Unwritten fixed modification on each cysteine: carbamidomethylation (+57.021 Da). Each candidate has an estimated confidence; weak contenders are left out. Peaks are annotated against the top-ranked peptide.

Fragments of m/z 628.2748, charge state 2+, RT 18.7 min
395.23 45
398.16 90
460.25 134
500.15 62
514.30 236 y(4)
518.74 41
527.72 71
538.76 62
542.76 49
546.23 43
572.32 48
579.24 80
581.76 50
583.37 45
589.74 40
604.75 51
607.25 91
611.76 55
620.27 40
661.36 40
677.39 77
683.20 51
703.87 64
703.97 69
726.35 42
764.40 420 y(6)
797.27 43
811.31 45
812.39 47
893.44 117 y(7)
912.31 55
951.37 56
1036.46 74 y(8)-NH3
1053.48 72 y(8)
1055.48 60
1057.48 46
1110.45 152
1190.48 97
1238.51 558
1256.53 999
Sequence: AMCESYPELR [highly likely]
Mods: only the fixed ones
Theoretical neutral mass: 1254.5373 Da
Precursor mass error: -1.8 ppm
Share of listed intensity explained: 20%
Cleavages seen: 4 of 9
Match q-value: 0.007
Neutral mass: 1254.535 Da

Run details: The analysed material came from Phytophthora nicotianae. Experimental condition: material: zoospore cell body membrane fraction; time: zoospore stage; medium: V8 liquid medium, then 2% water agar for 7 days, zoospores released in water; extract: membrane-enriched (Mem-PER), SDS-PAGE gel band in-gel tryptic digest. Protease: trypsin. These spectra were measured on timsTOF Pro.